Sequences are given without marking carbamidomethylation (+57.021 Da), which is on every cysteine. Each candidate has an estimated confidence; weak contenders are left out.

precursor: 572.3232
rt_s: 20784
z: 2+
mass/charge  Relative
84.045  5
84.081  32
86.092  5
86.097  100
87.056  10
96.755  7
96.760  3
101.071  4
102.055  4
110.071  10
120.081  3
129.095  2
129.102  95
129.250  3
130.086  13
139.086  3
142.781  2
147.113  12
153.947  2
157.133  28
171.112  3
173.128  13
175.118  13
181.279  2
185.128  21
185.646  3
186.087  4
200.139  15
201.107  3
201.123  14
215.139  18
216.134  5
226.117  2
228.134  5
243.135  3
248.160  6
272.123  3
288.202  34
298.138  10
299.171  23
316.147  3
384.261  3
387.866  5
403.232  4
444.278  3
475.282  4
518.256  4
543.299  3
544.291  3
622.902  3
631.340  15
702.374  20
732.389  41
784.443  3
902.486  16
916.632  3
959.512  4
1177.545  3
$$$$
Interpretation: LANLTIDDLR
Estimated probability: 0.99
PTMs: none; Elemental formula: C49H86N14O17; Explained intensity: 50%; Bonds covered: 8 of 9; Neutral mass: 1142.632 Da
Fragment ions:
86.097 imm L/I
732.389 y6+
288.202 y2+
157.133 a2+
299.171 b3+
185.128 b2+
215.139 int LT
631.340 y5+
200.139 int NL-CO
175.118 y1+
87.056 imm N
228.134 int NL
959.512 y8+
186.087 int AN
403.232 y3+
518.256 y4+

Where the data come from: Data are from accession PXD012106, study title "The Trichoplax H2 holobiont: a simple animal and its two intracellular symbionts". The sample under study is from Trichoplax sp. H2. The sample: material: whole animals. Protein digestion was performed with trypsin. Which instrument and fragmentation? Q Exactive and HCD.